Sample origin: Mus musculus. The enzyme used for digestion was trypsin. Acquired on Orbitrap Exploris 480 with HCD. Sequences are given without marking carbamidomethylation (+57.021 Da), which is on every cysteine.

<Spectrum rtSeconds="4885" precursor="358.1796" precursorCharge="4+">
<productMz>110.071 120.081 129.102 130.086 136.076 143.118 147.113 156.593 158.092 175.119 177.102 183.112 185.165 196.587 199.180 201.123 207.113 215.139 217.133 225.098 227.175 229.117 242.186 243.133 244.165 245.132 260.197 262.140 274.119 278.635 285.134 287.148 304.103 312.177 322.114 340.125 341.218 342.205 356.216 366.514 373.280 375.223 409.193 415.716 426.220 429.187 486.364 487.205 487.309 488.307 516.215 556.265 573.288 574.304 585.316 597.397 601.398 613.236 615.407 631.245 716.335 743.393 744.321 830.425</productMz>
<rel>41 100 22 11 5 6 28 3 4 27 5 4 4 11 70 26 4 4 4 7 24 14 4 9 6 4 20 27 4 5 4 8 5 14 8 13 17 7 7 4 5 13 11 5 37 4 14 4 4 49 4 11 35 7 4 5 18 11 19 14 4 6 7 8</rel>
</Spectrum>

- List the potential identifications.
  LDSHFSGLFNHR
Probability: 0.99

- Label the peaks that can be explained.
  110.071 imm. H
120.081 imm. F
156.593 y_2++
158.092 y_1-NH3
175.119 y_1
201.123 a_2
225.098 internal-SH
229.117 b_2
278.635 y_4-NH3++
285.134 internal-HF
287.148 y_4++
312.177 y_2
322.114 internal-DSH-H2O
340.125 internal-DSH
409.193 y_3-NH3
415.716 y_7++
426.220 y_3
429.187 internal-HFSG
556.265 y_4-NH3
573.288 y_4
743.393 y_6
830.425 y_7

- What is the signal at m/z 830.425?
  The ion y_7 gives the peak at m/z 830.425; it corresponds to the last 7 residues (SGLFNHR), charge 1+.